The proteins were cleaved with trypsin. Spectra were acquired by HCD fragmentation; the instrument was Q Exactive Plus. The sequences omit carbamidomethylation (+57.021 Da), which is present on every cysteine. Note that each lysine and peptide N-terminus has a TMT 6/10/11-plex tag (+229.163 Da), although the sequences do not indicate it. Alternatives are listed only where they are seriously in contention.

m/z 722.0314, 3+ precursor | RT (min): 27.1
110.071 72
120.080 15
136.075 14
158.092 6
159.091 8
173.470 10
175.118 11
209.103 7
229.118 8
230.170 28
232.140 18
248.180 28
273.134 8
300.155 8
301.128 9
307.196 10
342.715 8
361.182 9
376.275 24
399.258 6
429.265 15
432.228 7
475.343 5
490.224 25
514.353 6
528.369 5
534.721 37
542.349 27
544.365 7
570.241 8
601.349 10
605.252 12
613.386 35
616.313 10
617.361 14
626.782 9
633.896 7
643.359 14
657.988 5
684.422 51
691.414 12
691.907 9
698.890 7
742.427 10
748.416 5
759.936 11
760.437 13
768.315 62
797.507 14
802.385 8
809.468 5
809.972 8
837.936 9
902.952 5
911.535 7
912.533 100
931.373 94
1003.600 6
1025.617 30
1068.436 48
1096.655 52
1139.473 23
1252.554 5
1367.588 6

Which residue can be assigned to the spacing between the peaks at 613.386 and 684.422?
Gap 71.036: alanine (A), residue mass 71.037.

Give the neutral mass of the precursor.
2163.072 Da, the result of (m/z minus 1.00728) times 3.

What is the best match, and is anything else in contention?
AQIAALDLAHYYDEEGR (confidence 0.99)

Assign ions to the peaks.
110.071 is immonium H, 136.075 is immonium Y, 158.092 is y1-NH3, 175.118 is y1, 209.103 is int. AH, 229.118 is int. LD, 230.170 is whole tag, 232.140 is y2, 273.134 is int. HY-CO, 300.155 is int. ALD, 301.128 is int. HY, 361.182 is y3, 429.265 is b2, 490.224 is y4, 514.353 is a3, 534.721 is y8^2, 542.349 is b3, 570.241 is y9^2, 605.252 is y5, 613.386 is b4, 617.361 is b10^2, 626.782 is y10^2, 684.422 is b5, 698.890 is b11^2, 768.315 is y6, 797.507 is b6, 837.936 is b13^2, 912.533 is b7, 931.373 is y7, 1025.617 is b8, 1068.436 is y8, 1096.655 is b9, 1139.473 is y9, 1252.554 is y10, 1367.588 is y11

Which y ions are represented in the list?
y1, y2, y3, y4, y5, y6, y7, y8, y9, y10 and y11.

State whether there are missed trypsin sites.
None present.